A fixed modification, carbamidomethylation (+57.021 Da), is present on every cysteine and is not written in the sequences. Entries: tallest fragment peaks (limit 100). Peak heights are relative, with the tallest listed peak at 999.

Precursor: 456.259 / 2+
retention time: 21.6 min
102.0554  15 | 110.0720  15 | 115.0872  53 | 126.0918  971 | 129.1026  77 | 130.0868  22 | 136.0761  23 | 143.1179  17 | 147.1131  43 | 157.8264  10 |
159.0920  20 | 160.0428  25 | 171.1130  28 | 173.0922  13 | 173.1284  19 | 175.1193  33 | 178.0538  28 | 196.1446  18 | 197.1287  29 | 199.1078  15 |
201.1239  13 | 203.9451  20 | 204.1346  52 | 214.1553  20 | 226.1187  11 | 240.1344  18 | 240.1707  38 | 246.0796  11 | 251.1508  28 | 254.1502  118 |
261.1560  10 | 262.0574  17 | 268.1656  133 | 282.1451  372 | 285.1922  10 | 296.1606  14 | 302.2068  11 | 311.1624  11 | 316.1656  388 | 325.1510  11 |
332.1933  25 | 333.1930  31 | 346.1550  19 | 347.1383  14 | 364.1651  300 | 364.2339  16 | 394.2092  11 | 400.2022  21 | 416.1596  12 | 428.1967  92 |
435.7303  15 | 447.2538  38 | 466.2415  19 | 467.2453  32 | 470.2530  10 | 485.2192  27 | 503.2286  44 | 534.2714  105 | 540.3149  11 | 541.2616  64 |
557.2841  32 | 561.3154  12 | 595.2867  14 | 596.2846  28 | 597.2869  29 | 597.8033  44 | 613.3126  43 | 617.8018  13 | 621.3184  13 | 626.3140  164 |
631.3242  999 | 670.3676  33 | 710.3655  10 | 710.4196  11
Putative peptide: QIISHWK
Match confidence: 0.90
Alternatives: none close
Elemental formula: C43H66N12O10
Calculated mass: 910.5025 Da
Share of listed intensity explained: 14%
Cleavages seen: 5 of 6
Matched peaks: 110.0720: imm. H, 129.1026: y1-18, 130.0868: y1-17, 147.1131: y1, 159.0920: imm. W, 214.1553: a2, 316.1656: y2-17, 333.1930: y2, 447.2538: precursor-18(2+), 470.2530: y3, 557.2841: y4, 561.3154: b5-18, 670.3676: y5

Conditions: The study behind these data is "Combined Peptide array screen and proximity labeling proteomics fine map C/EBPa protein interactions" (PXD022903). This one is from Homo sapiens. Sample conditions: strain: NB4; material: cells; extract: neutravidin pulldown of biotinylated proteins; method: BioID, label-free DDA, Q Exactive HF-X. The sample was digested using trypsin. These are HCD spectra.